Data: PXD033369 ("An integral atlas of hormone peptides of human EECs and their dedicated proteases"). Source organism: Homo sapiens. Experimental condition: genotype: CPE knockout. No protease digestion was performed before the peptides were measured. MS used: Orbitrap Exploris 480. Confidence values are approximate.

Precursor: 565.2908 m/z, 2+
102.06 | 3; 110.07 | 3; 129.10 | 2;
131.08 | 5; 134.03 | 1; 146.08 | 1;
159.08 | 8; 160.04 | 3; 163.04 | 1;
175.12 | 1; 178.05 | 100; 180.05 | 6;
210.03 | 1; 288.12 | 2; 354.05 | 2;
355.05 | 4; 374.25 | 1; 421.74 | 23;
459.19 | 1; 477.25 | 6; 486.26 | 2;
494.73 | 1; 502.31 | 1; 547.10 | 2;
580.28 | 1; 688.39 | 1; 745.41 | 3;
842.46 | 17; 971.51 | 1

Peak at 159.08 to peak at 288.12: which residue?
The observed gap, 129.04, agrees with the residue mass of glutamate (E), 129.04.

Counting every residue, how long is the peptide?
It has 10 residues.

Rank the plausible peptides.
1. SAEPGWQAKR (0.99)

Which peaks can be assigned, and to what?
- 102.06: imm(E)
- 131.08: a2
- 159.08: b2
- 175.12: y1
- 288.12: b3
- 374.25: y3
- 421.74: y7^2
- 477.25: y8-H2O^2
- 486.26: y8^2
- 502.31: y4
- 688.39: y5
- 745.41: y6
- 842.46: y7
- 971.51: y8

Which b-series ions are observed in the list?
b2 and b3.